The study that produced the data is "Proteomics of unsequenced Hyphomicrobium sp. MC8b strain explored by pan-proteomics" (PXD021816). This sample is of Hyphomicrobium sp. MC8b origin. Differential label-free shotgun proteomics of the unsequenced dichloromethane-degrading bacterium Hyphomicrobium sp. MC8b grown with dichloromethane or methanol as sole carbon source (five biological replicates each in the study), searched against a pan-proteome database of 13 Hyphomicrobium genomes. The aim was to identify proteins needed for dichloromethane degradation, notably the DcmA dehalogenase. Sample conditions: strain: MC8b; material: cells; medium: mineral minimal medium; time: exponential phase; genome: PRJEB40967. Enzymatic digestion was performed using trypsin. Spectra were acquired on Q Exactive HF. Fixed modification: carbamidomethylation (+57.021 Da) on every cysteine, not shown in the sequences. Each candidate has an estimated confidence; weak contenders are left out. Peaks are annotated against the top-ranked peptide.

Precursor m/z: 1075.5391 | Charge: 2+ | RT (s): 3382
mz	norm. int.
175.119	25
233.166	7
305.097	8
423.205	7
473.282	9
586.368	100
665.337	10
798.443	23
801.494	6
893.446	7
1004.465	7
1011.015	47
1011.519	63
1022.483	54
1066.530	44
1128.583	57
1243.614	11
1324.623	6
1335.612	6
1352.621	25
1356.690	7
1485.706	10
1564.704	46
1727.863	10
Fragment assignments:
y1: 175.119
y5: 473.282
y6: 586.368
y8: 798.443
y11: 1128.583
y12: 1243.614
y13: 1356.690
y16: 1727.863
y18^2: 1011.015
b3: 423.205
b5: 665.337
b8: 1022.483
b11: 1352.621
b13: 1564.704
b8-H2O: 1004.465
b11-NH3: 1335.612
a11: 1324.623
prec-H2O^2: 1066.530
y18^2 M+1: 1011.519
First choice: Q(+0.98)HRIEEIDCAVPDIAGVAR
Conf.: 98%
PTMs: deamidation on Q1
Theoretical neutral mass: 2149.0586 Da
Mass error: +2.3 ppm
Backbone bonds with an ion: 10 of 18
Residues the ladder does not order: H2-R3, I4-E5, C9-V11, P12-D13, A15-A18